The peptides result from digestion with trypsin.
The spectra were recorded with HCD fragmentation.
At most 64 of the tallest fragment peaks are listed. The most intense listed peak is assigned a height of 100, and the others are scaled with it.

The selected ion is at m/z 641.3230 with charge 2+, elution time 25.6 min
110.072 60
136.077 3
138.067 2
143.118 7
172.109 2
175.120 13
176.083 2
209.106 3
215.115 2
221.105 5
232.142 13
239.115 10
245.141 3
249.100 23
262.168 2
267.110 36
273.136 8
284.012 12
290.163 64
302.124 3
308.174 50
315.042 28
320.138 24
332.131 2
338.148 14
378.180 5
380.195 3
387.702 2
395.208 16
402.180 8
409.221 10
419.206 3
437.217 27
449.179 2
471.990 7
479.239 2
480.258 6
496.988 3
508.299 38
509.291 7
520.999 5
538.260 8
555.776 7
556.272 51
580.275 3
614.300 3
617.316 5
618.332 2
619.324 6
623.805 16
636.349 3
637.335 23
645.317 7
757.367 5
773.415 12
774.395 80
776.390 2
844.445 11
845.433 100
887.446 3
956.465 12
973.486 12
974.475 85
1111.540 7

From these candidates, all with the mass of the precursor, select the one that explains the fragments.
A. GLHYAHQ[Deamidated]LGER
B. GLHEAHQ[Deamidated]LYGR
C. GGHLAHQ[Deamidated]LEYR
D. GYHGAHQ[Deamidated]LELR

Answer: B
Matched ions (b and y): 5 for A, 14 for B, 1 for C and 1 for D.

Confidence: 99%
Assignments:
110.072 immonium H
136.077 immonium Y
143.118 a2
175.120 y1
209.106 AH internal
215.115 y2-17
232.142 y2
239.115 HE-28 internal
249.100 HE-18 internal
267.110 HE internal
290.163 b3-18
308.174 b3
320.138 HEA-18 internal
338.148 HEA internal
378.180 y3-17
380.195 LHE internal
387.702 y6^2
395.208 y3
409.221 a4
419.206 b4-18
437.217 b4
556.272 y9^2
617.316 a6
637.335 y5
645.317 b6
757.367 y6-17
774.395 y6
845.433 y7
887.446 b8
956.465 y8-18
974.475 y8
1111.540 y9